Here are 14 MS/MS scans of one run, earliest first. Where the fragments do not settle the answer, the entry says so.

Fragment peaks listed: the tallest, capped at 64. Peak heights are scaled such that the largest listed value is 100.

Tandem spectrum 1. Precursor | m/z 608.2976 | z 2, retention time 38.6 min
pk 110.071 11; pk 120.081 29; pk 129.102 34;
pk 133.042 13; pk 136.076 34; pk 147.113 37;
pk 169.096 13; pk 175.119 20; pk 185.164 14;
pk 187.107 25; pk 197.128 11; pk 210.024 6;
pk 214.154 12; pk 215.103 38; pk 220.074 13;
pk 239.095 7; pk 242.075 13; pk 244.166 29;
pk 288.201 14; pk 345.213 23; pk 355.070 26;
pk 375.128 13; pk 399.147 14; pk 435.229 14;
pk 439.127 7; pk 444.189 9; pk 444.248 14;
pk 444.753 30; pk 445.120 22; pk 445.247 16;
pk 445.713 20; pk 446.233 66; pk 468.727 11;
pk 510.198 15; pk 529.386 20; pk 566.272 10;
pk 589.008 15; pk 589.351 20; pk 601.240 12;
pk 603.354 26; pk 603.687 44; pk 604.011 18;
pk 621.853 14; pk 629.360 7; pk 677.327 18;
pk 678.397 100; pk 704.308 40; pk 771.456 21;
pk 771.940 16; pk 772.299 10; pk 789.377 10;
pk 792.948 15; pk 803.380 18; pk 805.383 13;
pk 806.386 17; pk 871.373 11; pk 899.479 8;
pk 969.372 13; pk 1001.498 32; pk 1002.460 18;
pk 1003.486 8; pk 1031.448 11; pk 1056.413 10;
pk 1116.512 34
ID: VDCGYPHVTPK 99%
Formula: C54H82N14O16S; Monoisotopic mass: 1214.5754 Da; Bond coverage: 8 of 10; From protein: Trefoil factor 3 (TFF3, Q07654); Protein positions: 40-50; Taxon: Homo sapiens
What each peak is: y1 = 147.113 | y2 = 244.166 | y3 = 345.213 | y6 = 678.397 | y9 = 1001.498 | y10 = 1116.512 | b2 = 215.103 | b4 = 375.128 | b7 = 772.299 | b8 = 871.373 | y1-H2O = 129.102 | a2 = 187.107 | int(DCGY) = 439.127 | immonium H = 110.071 | immonium Y = 136.076

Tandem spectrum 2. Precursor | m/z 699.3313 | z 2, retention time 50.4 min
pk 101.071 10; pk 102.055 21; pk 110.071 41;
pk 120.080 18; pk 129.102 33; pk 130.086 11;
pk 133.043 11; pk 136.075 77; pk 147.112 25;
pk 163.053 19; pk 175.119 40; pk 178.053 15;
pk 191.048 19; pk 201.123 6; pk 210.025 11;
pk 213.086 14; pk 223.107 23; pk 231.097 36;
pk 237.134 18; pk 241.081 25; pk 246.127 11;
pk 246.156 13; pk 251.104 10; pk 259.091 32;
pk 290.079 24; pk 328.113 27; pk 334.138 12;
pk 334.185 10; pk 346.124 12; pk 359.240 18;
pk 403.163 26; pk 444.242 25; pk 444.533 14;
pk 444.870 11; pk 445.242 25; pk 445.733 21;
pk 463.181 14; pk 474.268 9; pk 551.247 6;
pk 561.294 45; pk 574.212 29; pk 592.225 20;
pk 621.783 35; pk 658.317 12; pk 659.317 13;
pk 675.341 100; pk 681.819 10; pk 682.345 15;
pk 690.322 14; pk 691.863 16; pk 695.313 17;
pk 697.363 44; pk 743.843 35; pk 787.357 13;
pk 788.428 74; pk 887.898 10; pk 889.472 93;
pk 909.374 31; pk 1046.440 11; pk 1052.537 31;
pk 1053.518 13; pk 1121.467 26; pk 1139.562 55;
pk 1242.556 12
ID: EESYTLNSDLAR 99%
Formula: C58H92N16O24; Monoisotopic mass: 1396.6470 Da; Bond coverage: 10 of 11; From protein: Leukocyte elastase inhibitor (SERPINB1, P30740); Protein positions: 279-290; Taxon: Homo sapiens; Cleavage: one end was not made by the enzyme
What each peak is: y1 = 175.119 | y2 = 246.156 | y3 = 359.240 | y4 = 474.268 | y5 = 561.294 | y6 = 675.341 | y7 = 788.428 | y8 = 889.472 | y8²⁺ = 445.242 | y9 = 1052.537 | y10 = 1139.562 | b2 = 259.091 | b3 = 346.124 | y6-NH3 = 658.317 | b2-H2O = 241.081 | b3-H2O = 328.113 | b5-H2O = 592.225 | a1 = 102.055 | a2 = 231.097 | precursor-H2O²⁺ = 690.322 | int(SY-CO) = 223.107 | int(SY) = 251.104 | immonium Y = 136.075

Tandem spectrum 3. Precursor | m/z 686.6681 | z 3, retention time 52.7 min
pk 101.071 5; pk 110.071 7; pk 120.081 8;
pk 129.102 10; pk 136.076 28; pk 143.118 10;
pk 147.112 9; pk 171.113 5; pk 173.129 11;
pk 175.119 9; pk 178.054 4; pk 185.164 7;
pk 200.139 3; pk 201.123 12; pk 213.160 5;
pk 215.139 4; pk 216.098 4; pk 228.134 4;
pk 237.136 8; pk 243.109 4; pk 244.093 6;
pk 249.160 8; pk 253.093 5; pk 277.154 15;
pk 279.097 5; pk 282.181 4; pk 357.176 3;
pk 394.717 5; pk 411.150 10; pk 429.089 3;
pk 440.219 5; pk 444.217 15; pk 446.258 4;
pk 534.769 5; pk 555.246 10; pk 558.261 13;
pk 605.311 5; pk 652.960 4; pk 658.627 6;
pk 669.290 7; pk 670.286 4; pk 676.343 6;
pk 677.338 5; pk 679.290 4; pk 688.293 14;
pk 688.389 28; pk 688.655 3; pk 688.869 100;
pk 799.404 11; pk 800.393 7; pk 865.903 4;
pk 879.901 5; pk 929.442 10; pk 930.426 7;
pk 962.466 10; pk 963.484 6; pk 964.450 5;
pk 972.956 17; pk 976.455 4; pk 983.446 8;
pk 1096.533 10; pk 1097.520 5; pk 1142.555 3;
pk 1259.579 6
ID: ISVDTEHSNIYLQNGPDR 99%
Formula: C87H136N26O32; Monoisotopic mass: 2056.9814 Da; Bond coverage: 9 of 17; From protein: Ceruloplasmin (CP, P00450); Protein positions: 45-62; Taxon: Homo sapiens; Cleavage: one end was not made by the enzyme
What each peak is: y1 = 175.119 | y4 = 444.217 | y5 = 558.261 | y7 = 799.404 | y8 = 962.466 | y15²⁺ = 879.901 | y16²⁺ = 929.442 | y17²⁺ = 972.956 | b2 = 201.123 | b9 = 983.446 | b10 = 1096.533 | b11 = 1259.579 | y6-NH3 = 669.290 | y17-NH3²⁺ = 964.450 | b3-H2O = 282.181 | a2 = 173.129 | immonium Q = 101.071 | immonium H = 110.071 | immonium Y = 136.076

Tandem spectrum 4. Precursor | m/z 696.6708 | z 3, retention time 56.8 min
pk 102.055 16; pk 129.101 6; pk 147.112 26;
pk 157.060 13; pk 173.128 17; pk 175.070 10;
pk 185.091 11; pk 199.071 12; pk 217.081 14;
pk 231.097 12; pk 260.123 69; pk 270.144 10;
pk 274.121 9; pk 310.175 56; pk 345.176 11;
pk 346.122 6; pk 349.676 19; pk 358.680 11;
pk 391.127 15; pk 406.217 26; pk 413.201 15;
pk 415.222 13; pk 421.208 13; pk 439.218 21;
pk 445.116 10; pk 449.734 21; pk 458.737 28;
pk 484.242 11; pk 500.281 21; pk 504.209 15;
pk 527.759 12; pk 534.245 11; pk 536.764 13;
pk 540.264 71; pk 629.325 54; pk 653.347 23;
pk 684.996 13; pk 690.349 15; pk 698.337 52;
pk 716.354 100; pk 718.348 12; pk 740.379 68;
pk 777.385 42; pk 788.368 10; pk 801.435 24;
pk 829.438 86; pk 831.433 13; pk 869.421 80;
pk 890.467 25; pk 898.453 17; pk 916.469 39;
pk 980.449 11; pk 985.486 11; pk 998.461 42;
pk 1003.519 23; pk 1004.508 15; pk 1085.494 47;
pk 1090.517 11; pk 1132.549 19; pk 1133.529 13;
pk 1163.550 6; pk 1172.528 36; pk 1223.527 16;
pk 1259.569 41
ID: RETIESLSSSEESITEYK 99%
Formula: C87H142N22O37; Monoisotopic mass: 2086.9906 Da; Bond coverage: 14 of 17; From protein: Beta-casein (CSN2, P05814); Protein positions: 16-33; Taxon: Homo sapiens; Cleavage: one end was not made by the enzyme
What each peak is: y1 = 147.112 | y2 = 310.175 | y3 = 439.218 | y4 = 540.264 | y5 = 653.347 | y6 = 740.379 | y7 = 869.421 | y8 = 998.461 | y9 = 1085.494 | y10 = 1172.528 | y11 = 1259.569 | b4 = 500.281 | b5 = 629.325 | b6 = 716.354 | b6²⁺ = 358.680 | b7 = 829.438 | b7²⁺ = 415.222 | b8 = 916.469 | b8²⁺ = 458.737 | y1-H2O = 129.101 | y3-H2O = 421.208 | y8-H2O = 980.449 | y9-H2O²⁺ = 534.245 | b6-H2O = 698.337 | b6-H2O²⁺ = 349.676 | b7-H2O²⁺ = 406.217 | b8-H2O = 898.453 | b8-H2O²⁺ = 449.734 | b9-H2O = 985.486 | b10-H2O²⁺ = 536.764 | int(SS-H2O) = 157.060 | int(SS) = 175.070 | int(ES-H2O) = 199.071 | int(ES) = 217.081 | int(ET) = 231.097 | int(SEE) = 346.122 | immonium E = 102.055

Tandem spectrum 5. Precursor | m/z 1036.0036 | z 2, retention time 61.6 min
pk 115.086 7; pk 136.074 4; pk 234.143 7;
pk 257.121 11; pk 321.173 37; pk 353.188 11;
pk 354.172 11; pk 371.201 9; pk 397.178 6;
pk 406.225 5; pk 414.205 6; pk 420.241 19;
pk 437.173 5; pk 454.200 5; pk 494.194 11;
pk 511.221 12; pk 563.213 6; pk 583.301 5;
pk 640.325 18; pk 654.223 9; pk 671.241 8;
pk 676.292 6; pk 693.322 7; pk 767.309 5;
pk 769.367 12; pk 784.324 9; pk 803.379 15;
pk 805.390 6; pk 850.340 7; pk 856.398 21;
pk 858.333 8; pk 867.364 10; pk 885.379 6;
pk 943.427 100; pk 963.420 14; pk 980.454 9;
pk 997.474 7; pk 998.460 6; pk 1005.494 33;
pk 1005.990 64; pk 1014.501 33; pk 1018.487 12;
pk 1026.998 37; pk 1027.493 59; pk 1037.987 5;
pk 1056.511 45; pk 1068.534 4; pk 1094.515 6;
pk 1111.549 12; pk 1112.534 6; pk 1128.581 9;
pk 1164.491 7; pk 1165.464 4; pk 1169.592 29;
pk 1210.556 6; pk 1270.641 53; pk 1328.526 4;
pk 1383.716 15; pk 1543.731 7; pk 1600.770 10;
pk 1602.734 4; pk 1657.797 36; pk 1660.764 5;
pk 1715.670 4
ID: QGAR(cit)GGC(cam)ITLISSEGYVSSK 90%
Formula: C86H143N25O32S; Monoisotopic mass: 2070.0052 Da; Bond coverage: 15 of 19; From protein: Polymeric immunoglobulin receptor (PIGR, P01833); Protein positions: 58-77; Taxon: Homo sapiens
What each peak is: y2 = 234.143 | y3 = 321.173 | y4 = 420.241 | y5 = 583.301 | y6 = 640.325 | y7 = 769.367 | y8 = 856.398 | y9 = 943.427 | y10 = 1056.511 | y11 = 1169.592 | y12 = 1270.641 | y13 = 1383.716 | y15 = 1600.770 | y16 = 1657.797 | b3 = 257.121 | b4 = 414.205 | b11 = 1128.581 | b4-NH3 = 397.178 | b5-NH3 = 454.200 | b6-NH3 = 511.221 | b8-NH3 = 784.324 | b9-NH3 = 885.379 | b10-H2O = 997.474 | b10-NH3 = 998.460 | b11-NH3 = 1111.549 | precursor-H2O²⁺ = 1026.998 | precursor-NH3²⁺ = 1027.493 | immonium Y = 136.074

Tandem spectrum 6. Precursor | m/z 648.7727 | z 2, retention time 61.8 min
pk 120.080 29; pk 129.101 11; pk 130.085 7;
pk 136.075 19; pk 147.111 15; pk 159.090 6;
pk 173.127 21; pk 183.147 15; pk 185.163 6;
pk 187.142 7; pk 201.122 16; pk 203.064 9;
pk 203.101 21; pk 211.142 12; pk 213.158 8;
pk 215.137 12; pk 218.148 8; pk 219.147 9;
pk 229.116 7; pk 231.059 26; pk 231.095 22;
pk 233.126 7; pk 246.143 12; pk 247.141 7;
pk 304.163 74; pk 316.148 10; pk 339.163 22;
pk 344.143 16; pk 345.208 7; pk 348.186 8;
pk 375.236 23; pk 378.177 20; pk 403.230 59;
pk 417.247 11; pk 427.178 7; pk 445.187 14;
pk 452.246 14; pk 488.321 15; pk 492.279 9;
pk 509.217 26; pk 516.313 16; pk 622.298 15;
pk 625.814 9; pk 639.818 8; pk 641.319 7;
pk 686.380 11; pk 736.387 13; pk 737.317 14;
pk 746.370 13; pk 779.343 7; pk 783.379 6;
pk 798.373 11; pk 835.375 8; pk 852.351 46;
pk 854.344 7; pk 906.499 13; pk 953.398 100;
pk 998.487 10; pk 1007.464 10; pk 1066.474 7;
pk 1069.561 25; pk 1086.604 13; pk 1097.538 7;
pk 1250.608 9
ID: DDITDDIMC(cam)AK 99%
Formula: C51H85N13O22S2; Monoisotopic mass: 1295.5374 Da; Bond coverage: 8 of 10; From protein: Alpha-lactalbumin (LALBA, P00709); Protein positions: 102-112; Taxon: Homo sapiens; Cleavage: one end was not made by the enzyme
What each peak is: y1 = 147.111 | y2 = 218.148 | y3 = 378.177 | y4 = 509.217 | y5 = 622.298 | y7 = 852.351 | y8 = 953.398 | y9 = 1066.474 | b2 = 231.059 | b3 = 344.143 | b4 = 445.187 | y1-H2O = 129.101 | y1-NH3 = 130.085 | y2-NH3 = 201.122 | b4-H2O = 427.178 | a2 = 203.064 | a3 = 316.148

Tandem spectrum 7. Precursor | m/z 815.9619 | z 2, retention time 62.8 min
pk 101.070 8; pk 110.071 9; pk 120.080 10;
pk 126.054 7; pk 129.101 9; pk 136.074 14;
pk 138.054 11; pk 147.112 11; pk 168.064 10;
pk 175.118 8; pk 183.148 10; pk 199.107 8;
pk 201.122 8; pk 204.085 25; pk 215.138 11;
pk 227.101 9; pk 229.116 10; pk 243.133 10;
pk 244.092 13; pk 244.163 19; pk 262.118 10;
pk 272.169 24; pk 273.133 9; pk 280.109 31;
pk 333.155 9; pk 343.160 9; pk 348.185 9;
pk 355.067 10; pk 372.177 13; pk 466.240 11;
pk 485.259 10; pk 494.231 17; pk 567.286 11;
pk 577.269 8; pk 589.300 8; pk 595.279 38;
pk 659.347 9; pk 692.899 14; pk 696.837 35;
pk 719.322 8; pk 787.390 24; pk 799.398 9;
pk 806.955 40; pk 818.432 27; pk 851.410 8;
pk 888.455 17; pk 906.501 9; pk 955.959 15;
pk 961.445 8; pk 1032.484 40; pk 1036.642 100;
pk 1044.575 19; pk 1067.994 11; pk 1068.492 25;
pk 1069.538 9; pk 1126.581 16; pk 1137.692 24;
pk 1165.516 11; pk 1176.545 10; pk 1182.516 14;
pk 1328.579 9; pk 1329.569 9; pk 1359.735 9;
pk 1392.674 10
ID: VEQHTPQLLTLVPR 80%; else other 20%
What each peak is: y1 = 175.118 | y2 = 272.169 | y9 = 1036.642 | y10 = 1137.692 | b2 = 229.116 | b4 = 494.231 | b5 = 595.279 | y12-H2O²⁺ = 692.899 | b5-H2O = 577.269 | a2 = 201.122 | a4 = 466.240 | a5 = 567.286 | precursor-H2O²⁺ = 806.955 | immonium Q = 101.070 | immonium H = 110.071

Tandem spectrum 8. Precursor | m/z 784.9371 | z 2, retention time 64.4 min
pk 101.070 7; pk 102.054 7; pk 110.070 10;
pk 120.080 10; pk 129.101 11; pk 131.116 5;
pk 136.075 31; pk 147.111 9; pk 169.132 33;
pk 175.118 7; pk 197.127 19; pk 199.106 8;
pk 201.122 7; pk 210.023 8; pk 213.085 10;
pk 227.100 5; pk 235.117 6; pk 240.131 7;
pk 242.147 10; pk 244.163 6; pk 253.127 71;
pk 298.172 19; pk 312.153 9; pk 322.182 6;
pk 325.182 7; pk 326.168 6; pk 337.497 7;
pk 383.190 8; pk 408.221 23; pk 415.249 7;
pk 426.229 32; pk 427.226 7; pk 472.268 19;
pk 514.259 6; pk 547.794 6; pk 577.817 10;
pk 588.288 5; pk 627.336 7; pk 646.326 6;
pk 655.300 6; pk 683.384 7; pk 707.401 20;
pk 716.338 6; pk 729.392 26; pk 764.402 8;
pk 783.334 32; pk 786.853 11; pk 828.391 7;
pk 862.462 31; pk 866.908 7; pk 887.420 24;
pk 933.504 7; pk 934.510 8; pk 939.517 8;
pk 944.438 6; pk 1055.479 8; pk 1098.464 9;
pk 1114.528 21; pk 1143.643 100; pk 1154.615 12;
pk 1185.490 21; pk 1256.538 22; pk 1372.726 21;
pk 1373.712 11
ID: PVTQPLAPVHNPISV 85%; else other 15%
Formula: C72H117N19O20; Monoisotopic mass: 1567.8722 Da; Bond coverage: 6 of 14; From protein: Beta-casein (CSN2, P05814); Protein positions: 212-226; Taxon: Homo sapiens; Cleavage: one end was not made by the enzyme
What each peak is: y4 = 415.249 | y8 = 862.462 | y9 = 933.504 | y11 = 1143.643 | y13 = 1372.726 | b2 = 197.127 | b3 = 298.172 | b4 = 426.229 | b7 = 707.401 | b11 = 1154.615 | b11²⁺ = 577.817 | b4-H2O = 408.221 | a2 = 169.132 | int(NPI) = 325.182 | immonium Q = 101.070 | immonium H = 110.070 | y9 13C = 934.510

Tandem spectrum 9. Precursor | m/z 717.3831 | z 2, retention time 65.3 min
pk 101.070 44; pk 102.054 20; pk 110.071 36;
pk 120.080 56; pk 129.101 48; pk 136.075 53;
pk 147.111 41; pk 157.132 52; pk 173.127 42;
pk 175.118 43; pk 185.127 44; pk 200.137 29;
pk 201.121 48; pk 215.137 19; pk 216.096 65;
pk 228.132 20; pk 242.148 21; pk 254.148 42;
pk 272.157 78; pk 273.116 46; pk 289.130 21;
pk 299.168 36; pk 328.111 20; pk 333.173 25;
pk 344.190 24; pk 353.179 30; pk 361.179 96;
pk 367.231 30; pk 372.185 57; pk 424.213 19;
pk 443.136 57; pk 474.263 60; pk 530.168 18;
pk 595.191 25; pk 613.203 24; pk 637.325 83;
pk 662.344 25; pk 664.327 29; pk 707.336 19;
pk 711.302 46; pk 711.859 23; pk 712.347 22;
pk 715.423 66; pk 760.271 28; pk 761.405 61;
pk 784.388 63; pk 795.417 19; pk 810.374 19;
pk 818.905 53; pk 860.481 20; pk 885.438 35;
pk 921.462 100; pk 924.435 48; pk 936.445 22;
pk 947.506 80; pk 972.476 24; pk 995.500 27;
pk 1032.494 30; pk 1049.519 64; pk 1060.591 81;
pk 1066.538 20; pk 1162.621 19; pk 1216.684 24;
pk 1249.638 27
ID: ALSLQGSIMTVGEK 99%
Formula: C61H108N16O21S; Monoisotopic mass: 1432.7596 Da; Bond coverage: 7 of 13; Cleavage: one end was not made by the enzyme
What each peak is: y1 = 147.111 | y3 = 333.173 | y6 = 664.327 | y9 = 921.462 | y10 = 1049.519 | y12 = 1249.638 | b2 = 185.127 | b3 = 272.157 | y1-H2O = 129.101 | y8-NH3²⁺ = 424.213 | y10-NH3 = 1032.494 | b3-H2O = 254.148 | b4-H2O = 367.231 | a2 = 157.132 | int(QGS) = 273.116 | int(LQG) = 299.168 | immonium Q = 101.070 | immonium E = 102.054

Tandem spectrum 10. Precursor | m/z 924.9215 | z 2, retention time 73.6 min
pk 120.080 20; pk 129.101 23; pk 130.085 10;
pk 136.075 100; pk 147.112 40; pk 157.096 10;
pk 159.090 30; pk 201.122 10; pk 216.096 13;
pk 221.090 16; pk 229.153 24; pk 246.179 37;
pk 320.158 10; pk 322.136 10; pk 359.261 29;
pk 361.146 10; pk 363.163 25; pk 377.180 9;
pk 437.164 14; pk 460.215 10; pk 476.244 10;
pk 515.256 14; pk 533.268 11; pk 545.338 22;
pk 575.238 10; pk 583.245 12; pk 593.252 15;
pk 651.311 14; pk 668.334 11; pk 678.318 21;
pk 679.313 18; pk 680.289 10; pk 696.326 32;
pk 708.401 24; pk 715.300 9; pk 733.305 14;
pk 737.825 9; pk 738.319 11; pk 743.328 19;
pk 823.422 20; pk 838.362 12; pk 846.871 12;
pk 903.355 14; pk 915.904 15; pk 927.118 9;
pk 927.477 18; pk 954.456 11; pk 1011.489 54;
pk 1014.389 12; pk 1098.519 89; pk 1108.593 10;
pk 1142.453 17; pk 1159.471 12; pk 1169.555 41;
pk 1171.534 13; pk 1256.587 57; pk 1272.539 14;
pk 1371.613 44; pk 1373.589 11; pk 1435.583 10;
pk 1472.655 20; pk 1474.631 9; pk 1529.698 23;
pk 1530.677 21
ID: VGYGTDSASGMDYWIVK 99%
Formula: C83H121N19O27S; Monoisotopic mass: 1847.8400 Da; Bond coverage: 15 of 16; From protein: Dipeptidyl peptidase 1 (CTSC, P53634); Protein positions: 410-426; Taxon: Homo sapiens; Cleavage: one end was not made by the enzyme
What each peak is: y1 = 147.112 | y2 = 246.179 | y3 = 359.261 | y4 = 545.338 | y5 = 708.401 | y6 = 823.422 | y7 = 954.456 | y8 = 1011.489 | y9 = 1098.519 | y10 = 1169.555 | y11 = 1256.587 | y12 = 1371.613 | y13 = 1472.655 | y14 = 1529.698 | y15²⁺ = 846.871 | b2 = 157.096 | b3 = 320.158 | b4 = 377.180 | b6 = 593.252 | b7 = 680.289 | b9 = 838.362 | y1-NH3 = 130.085 | y2-NH3 = 229.153 | b5-H2O = 460.215 | b6-H2O = 575.238 | b8-H2O = 733.305 | a2 = 129.101 | precursor-H2O²⁺ = 915.904 | int(ASG) = 216.096 | int(GY) = 221.090 | int(YGT) = 322.136 | int(YGTD) = 437.164 | immonium Y = 136.075 | immonium W = 159.090

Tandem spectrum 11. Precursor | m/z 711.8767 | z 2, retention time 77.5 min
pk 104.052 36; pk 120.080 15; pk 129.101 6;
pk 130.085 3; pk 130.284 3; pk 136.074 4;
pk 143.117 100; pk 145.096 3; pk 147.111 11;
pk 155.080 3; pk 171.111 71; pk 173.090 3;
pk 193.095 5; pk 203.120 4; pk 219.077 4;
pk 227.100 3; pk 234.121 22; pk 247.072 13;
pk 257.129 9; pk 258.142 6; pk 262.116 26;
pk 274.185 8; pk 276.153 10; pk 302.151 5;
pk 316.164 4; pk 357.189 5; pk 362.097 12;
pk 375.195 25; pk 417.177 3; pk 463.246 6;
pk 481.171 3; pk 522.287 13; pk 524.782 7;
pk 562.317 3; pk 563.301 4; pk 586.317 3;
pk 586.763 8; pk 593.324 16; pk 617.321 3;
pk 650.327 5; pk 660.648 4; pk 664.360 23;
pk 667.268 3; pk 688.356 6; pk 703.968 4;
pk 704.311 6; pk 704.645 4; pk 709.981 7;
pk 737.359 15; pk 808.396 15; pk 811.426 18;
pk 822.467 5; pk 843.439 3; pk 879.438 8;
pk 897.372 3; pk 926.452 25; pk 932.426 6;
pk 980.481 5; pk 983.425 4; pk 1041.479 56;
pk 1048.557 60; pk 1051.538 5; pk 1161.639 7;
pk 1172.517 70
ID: NFLPEFLVSTQK 99%
Formula: C67H103N15O19; Monoisotopic mass: 1421.7555 Da; Bond coverage: 6 of 11; From protein: Leukocyte elastase inhibitor (SERPINB1, P30740); Protein positions: 99-110; Taxon: Homo sapiens; Cleavage: one end was not made by the enzyme
What each peak is: y1 = 147.111 | y4 = 463.246 | y5 = 562.317 | y7 = 822.467 | y9 = 1048.557 | y9²⁺ = 524.782 | y10 = 1161.639 | b2 = 262.116 | b3 = 375.195 | y1-H2O = 129.101 | y1-NH3 = 130.085 | y2-NH3 = 258.142 | b3-H2O = 357.189 | b7-H2O = 843.439 | a2 = 234.121 | int(PEFLV) = 586.317 | immonium F = 120.080

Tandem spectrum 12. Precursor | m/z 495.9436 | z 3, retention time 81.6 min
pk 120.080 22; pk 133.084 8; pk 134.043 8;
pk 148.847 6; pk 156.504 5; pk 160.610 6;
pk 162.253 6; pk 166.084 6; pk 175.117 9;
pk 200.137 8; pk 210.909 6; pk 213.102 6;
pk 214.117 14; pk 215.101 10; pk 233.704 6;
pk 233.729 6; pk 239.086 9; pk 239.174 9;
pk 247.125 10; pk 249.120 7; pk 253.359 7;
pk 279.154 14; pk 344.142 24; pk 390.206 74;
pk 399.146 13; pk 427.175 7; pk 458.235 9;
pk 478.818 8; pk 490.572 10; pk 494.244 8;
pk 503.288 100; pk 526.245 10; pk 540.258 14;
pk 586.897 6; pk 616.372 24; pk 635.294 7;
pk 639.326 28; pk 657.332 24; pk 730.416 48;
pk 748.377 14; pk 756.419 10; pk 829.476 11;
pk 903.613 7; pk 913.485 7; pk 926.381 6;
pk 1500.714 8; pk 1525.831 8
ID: VDEVTIVNILTNR 99%
Formula: C64H112N18O22; Monoisotopic mass: 1484.8199 Da; Bond coverage: 8 of 12; From protein: Annexin A2 (ANXA2, P07355); Protein positions: 51-63; Taxon: Homo sapiens; Cleavage: one end was not made by the enzyme
What each peak is: y1 = 175.117 | y3 = 390.206 | y4 = 503.288 | y5 = 616.372 | y6 = 730.416 | y7 = 829.476 | b2 = 215.101 | b3 = 344.142 | b5-H2O = 526.245 | b6-H2O = 639.326 | int(VN) = 214.117

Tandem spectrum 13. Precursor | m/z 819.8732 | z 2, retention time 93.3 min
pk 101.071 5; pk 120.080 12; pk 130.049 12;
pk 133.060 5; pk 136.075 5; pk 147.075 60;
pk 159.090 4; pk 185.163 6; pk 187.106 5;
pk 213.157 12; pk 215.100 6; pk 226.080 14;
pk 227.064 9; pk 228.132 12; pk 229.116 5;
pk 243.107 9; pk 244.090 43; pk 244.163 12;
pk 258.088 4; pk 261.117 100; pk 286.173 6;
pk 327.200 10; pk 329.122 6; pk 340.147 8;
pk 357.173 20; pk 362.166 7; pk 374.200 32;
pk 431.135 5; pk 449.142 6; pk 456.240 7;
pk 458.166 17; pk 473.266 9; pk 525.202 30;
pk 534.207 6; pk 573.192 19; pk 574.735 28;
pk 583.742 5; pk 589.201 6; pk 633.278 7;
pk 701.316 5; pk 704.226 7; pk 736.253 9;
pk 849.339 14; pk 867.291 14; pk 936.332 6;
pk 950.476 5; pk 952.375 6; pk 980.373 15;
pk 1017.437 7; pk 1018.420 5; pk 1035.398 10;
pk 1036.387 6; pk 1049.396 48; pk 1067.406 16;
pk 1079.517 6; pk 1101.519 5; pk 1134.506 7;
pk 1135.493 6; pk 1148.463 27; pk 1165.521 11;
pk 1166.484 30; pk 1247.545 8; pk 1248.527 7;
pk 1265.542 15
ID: MPC(cam)AEDYLSVVLNQ 98%
Formula: C70H111N17O24S2; Monoisotopic mass: 1637.7429 Da; Bond coverage: 9 of 13; From protein: Albumin (ALB, P02768); Protein positions: 470-483; Taxon: Homo sapiens; Cleavage: one end was not made by the enzyme
What each peak is: y1 = 147.075 | y2 = 261.117 | y3 = 374.200 | y4 = 473.266 | b5 = 589.201 | b6 = 704.226 | b7 = 867.291 | b8 = 980.373 | b9 = 1067.406 | b11 = 1265.542 | y1-NH3 = 130.049 | y2-H2O = 243.107 | y2-NH3 = 244.090 | y3-NH3 = 357.173 | y4-NH3 = 456.240 | b9-H2O = 1049.396 | b10-H2O = 1148.463 | a8 = 952.375 | int(VL-CO) = 185.163 | int(SV) = 187.106 | int(VL) = 213.157 | int(LN) = 228.132 | int(PC(cam)) = 258.088 | int(SVV) = 286.173 | int(VLN) = 327.200 | int(PC(cam)A) = 329.122 | int(PC(cam)AE) = 458.166 | int(PC(cam)AED) = 573.192 | int(PC(cam)AEDY) = 736.253 | immonium Q = 101.071 | immonium Y = 136.075

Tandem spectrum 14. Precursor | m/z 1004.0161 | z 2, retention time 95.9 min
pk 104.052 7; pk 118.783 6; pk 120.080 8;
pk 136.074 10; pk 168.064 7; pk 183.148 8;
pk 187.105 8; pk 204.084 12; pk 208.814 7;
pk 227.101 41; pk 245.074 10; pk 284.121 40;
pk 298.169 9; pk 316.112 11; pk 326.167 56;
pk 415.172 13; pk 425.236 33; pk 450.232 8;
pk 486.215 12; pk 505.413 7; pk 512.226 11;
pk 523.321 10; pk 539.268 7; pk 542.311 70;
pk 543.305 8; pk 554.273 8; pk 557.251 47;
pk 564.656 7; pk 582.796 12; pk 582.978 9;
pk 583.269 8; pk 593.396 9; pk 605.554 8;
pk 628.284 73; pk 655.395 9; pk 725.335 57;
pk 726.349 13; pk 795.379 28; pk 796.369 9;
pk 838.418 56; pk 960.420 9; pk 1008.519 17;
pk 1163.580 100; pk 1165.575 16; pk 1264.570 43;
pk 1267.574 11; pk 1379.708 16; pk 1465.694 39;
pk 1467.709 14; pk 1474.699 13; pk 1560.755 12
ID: ADEVAAAPEQIAADIPEVVV 90%
Formula: C88H143N21O32; Monoisotopic mass: 2006.0208 Da; Bond coverage: 8 of 19; Cleavage: one end was not made by the enzyme
What each peak is: y5 = 542.311 | y6 = 655.395 | y13 = 1379.708 | b3 = 316.112 | b4 = 415.172 | b5 = 486.215 | b6 = 557.251 | b7 = 628.284 | b8 = 725.335 | b15 = 1465.694 | int(DIP) = 326.167 | int(PEVV) = 425.236

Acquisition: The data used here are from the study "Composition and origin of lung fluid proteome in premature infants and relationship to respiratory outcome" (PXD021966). Organism(s): Homo sapiens. Conditions of this sample: material: tracheal aspirate; clinical group: intubated premature infant with lung injury. The digest was prepared with trypsin. Spectra from Q Exactive, fragmentation method HCD.